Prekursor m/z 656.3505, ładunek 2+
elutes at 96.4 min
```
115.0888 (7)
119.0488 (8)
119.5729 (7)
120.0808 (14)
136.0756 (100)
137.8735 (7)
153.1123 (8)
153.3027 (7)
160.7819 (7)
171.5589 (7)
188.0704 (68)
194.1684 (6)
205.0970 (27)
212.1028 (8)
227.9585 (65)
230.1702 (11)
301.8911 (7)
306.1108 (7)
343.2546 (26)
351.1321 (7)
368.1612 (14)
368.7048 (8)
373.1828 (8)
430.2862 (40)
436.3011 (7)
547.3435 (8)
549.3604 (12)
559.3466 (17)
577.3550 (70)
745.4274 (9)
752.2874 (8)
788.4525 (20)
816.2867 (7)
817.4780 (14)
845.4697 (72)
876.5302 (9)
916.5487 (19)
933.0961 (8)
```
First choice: [+229.1629]-LSFPNGVYW
Chance of being right: 99%
Not ruled out: none
PTMs: a TMT 6/10/11-plex tag on the N-terminus; Elemental formula: C62[13C]4H91N12[15N]O15; Calculated monoisotopic mass: 1310.6862 Da; Bond coverage: 7 of 8; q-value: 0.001; Organism: Drosophila melanogaster; Measured neutral mass: 1310.686 Da; Peptide ends: one end was not made by the enzyme; Stretches of unproven order: P4-N5
Peak identities: 120.0808 [imm(F)]; 136.0756 [imm(Y)]; 205.0970 [y1]; 212.1028 [PN internal]; 230.1702 [cleaved tag]; 343.2546 [b1]; 368.1612 [y2]; 430.2862 [b2]; 549.3604 [a3]; 559.3466 [b3-H2O]; 577.3550 [b3]; 788.4525 [b5]; 817.4780 [a6]; 845.4697 [b6]

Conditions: In terms of species, the sample is from Drosophila melanogaster. Sample conditions: material: embryos; time: 18-24 h after egg laying; extract: anti-HA immunoprecipitation; mixed conditions: BRWD3-HA IP and Oregon-R control IP, 3 replicates each. Proteolytic enzyme: trypsin. Fragmentation: HCD; instrument: Orbitrap Fusion.